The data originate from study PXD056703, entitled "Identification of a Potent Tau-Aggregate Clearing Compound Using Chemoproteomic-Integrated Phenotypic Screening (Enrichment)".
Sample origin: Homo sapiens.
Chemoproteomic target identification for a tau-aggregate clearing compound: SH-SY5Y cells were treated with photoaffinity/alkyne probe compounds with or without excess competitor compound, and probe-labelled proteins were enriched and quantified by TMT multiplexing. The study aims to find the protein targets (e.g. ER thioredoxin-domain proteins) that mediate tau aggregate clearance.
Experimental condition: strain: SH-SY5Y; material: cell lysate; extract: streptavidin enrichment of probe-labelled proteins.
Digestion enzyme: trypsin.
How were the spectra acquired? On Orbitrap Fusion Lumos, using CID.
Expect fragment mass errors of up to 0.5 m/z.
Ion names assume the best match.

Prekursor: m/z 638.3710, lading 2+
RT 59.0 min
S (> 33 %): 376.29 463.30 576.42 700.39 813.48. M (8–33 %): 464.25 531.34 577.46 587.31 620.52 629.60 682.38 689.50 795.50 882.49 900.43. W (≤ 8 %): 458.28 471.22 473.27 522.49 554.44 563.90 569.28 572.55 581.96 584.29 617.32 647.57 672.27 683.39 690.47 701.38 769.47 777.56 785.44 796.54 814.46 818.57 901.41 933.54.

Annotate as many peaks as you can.
463.30 -> y2, 576.42 -> y3, 376.29 -> y1, 700.39 -> b6, 813.48 -> b7, 689.50 -> y4, 629.60 -> prec-H2O^2, 682.38 -> b6-H2O, 900.43 -> b8, 587.31 -> b5, 531.34 -> y7^2, 795.50 -> b7-H2O, 882.49 -> b8-H2O, 464.25 -> y2+i, 577.46 -> y3+i, 933.54 -> y6, 814.46 -> b7+i, 581.96 -> y8^2, 569.28 -> b5-H2O, 701.38 -> b6+i, 818.57 -> y5, 458.28 -> b4, 690.47 -> y4+i, 901.41 -> b8+i, 785.44 -> a7

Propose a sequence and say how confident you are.
LTQDEIISK(tmt)
Confidence: 0.99
Other possibilities: -

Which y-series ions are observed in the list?
y1, y2, y3, y4, y5, y6, y7 and y8.

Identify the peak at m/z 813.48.
m/z 813.48 is identified as b7, representing the first 7 residues (LTQDEII), charge 1+.

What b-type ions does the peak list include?
b4, b5, b6, b7 and b8.